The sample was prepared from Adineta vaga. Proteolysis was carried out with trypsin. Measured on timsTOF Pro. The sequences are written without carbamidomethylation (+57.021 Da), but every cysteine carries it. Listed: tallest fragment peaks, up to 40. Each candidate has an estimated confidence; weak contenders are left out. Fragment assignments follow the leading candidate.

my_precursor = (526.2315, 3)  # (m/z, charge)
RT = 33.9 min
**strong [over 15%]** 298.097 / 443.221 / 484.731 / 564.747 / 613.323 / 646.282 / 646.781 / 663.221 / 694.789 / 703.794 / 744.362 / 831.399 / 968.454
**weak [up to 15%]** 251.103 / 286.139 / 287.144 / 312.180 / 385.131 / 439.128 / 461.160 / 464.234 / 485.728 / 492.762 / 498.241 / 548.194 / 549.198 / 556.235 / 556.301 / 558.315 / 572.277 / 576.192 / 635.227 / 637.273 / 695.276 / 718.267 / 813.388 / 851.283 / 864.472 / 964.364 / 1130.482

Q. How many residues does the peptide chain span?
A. A total of 13 residues.

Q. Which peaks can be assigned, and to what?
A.
- 312.180: y2
- 443.221: y3
- 556.301: y4
- 613.323: y5
- 744.362: y6
- 831.399: y7
- 968.454: y8
- 484.731: y8^2+
- 564.747: y9^2+
- 646.282: y10^2+
- 703.794: y11^2+
- 286.139: b3
- 964.364: b8
- 813.388: y7-H2O
- 556.235: y9-NH3^2+
- 637.273: y10-H2O^2+
- 694.789: y11-H2O^2+
- 695.276: y11-NH3^2+
- 298.097: int CH
- 385.131: int CHS
- 439.128: int DYC
- 461.160: int YCH
- 548.194: int YCHS
- 646.781: y10^2+ isotope

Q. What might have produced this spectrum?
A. GLDYCHSMGIMHR, probability 99%

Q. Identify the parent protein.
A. non-specific serine/threonine protein kinase (EDS130_LOCUS15796, A0A814I5R6, Adineta ricciae), residues 205 to 217 (shared; other genes: 5).